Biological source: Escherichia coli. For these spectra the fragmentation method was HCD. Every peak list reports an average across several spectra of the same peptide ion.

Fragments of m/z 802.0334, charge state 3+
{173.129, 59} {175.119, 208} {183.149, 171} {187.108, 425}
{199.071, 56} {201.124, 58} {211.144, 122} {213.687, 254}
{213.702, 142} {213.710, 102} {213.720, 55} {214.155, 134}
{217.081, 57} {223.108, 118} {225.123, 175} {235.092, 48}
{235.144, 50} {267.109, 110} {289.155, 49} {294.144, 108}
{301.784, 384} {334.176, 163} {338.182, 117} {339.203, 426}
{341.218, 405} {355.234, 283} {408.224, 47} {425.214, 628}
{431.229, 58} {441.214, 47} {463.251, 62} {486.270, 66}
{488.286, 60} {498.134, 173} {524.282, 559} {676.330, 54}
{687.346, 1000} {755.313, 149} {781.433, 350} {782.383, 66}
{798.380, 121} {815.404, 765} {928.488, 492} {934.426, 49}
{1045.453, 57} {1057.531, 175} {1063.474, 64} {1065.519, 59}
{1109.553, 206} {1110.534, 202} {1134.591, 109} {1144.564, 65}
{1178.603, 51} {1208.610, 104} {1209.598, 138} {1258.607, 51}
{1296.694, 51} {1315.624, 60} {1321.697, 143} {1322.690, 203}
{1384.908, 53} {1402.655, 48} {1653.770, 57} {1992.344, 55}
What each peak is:
y1 +R	175.119
y2 +Y	338.182
y3 +S	425.214
y4 +V	524.282
y5 +Y	687.346
y6 +Q	815.404
y7 +L	928.488
y8 +E	1057.531
y9 +S	1144.564
y10 +N	1258.607
y11 +G	1315.624
y12 +S	1402.655
b2 +SV	187.108
b3 +F	334.176
b4 +P	431.229
y6-NH3	798.380
PI-CO internal	183.149
SE-H2O internal	199.071
PI internal	211.144
SE internal	217.081
PIQ internal	339.203
FPIQ internal	486.270
First choice: SVFPIQS(ph)YSGNSELQYVSYR
Chance of being right: 0.55
Not ruled out: SVFPIQSY(ph)SGNSELQYVSYR (confidence 0.35); SVFPIQSYS(ph)GNSELQYVSYR (confidence 0.10)
Protein match: DNA-directed RNA polymerase subunit beta (rpoB, P0A8V2) | Position in protein: 55-74 | Protein's organism: Escherichia coli